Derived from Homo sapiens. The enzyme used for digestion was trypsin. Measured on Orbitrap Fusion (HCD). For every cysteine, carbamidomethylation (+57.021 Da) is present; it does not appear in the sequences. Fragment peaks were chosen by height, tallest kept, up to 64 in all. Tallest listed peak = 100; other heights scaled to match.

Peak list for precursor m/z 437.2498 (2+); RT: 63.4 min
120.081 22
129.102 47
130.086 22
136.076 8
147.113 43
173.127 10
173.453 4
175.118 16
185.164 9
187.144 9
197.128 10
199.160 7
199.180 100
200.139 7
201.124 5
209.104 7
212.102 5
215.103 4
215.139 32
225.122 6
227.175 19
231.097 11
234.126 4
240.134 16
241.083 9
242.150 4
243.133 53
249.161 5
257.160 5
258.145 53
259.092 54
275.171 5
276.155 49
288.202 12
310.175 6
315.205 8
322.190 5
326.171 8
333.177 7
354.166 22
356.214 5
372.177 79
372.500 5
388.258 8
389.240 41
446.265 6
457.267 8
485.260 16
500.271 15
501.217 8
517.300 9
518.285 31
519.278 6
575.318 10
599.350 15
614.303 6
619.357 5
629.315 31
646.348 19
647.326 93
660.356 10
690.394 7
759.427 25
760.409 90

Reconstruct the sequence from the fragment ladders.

Precursor m/z 437.2498, charge 2+, neutral mass 872.485 Da.

Beginning at water plus a proton (19.018), read the y ions from the C-terminus:
y1 147.113: +128.095 = K
y2 276.155: +129.042 = E
y3 389.240: +113.085 = L/I
y4 518.285: +129.045 = E
y5 647.326: +129.041 = E
y6 760.409: +113.083 = L/I
From the end of the y ladder to the whole peptide (MH+): 113.08 = L/I

b series, N-terminal residue first, counted from a proton (1.007):
b2 227.175: +226.168 = possibly L/I + L/I
b3 356.214: +129.039 = E
b4 485.260: +129.046 = E
Remaining mass between the last b ion and MH+ - H2O: 370.22 = an open gap

So the match is ILEEIEK, and its mass works out to 872.485 Da. These steps cannot tell L from I.

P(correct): 0.90
Interpreted peaks: 147.113 y1 | 276.155 y2 | 389.240 y3 | 518.285 y4 | 647.326 y5 | 760.409 y6 | 227.175 b2 | 356.214 b3 | 485.260 b4 | 129.102 y1-H2O | 130.086 y1-NH3 | 258.145 y2-H2O | 500.271 y4-H2O | 629.315 y5-H2O | 199.180 a2 | 457.267 a4 | 215.139 int(LE-CO) | 225.122 int(LE-H2O) | 231.097 int(EE-CO) | 241.083 int(EE-H2O) | 243.133 int(LE) | 259.092 int(EE) | 354.166 int(LEE-H2O) | 372.177 int(LEE) | 501.217 int(EEIE)